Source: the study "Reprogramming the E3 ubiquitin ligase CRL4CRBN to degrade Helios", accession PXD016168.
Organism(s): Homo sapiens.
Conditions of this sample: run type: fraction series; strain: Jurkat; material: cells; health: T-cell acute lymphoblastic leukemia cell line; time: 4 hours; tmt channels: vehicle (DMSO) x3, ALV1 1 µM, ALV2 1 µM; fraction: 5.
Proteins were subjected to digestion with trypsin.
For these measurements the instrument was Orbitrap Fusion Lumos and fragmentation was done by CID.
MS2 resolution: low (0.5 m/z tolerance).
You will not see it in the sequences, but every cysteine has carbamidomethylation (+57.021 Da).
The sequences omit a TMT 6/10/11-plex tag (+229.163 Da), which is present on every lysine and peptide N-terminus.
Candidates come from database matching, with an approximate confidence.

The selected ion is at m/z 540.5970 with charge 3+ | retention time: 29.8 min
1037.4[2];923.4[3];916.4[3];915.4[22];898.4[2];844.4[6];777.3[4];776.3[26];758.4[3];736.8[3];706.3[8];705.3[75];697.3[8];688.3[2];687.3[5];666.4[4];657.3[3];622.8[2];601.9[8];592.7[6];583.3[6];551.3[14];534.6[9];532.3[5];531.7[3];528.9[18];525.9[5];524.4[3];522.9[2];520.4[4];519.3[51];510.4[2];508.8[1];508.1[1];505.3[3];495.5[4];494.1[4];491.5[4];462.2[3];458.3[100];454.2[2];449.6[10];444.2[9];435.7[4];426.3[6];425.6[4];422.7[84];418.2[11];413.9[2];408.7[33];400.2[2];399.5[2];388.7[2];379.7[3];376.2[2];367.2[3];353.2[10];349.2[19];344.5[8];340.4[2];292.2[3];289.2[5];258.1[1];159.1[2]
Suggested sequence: HSENFAWTENR
Assignment confidence: 99%
Other possibilities: none in contention
Modifications: only the fixed ones; Elemental formula: C68[13C]4H103N20[15N]O22; Monoisotopic mass: 1618.7691 Da; Precursor mass error: +0.0 ppm; Taxon: Homo sapiens; Residues whose order the peaks leave open: N10-R11
Fragment assignments: 289.2: y2, 418.2: y3, 705.3: y5, 353.2: y5(2+), 776.3: y6, 388.7: y6(2+), 923.4: y7, 462.2: y7(2+), 1037.4: y8, 367.2: b1, 454.2: b2, 583.3: b3, 292.2: b3(2+), 697.3: b4, 349.2: b4(2+), 844.4: b5, 422.7: b5(2+), 915.4: b6, 458.3: b6(2+), 551.3: b7(2+), 601.9: b8(2+), 666.4: b9(2+), 687.3: y5-18, 758.4: y6-18, 657.3: b9-18(2+), 426.3: a2, 344.5: y5-18(2+) or y5-17(2+), 449.6: b6-18(2+) or b6-17(2+), 519.3: y4 or y8(2+), 534.6: p-18(3+), 159.1: Imm-W, 688.3: y5-18 13C, 706.3: y5 13C, 777.3: y6 13C, 916.4: b6 13C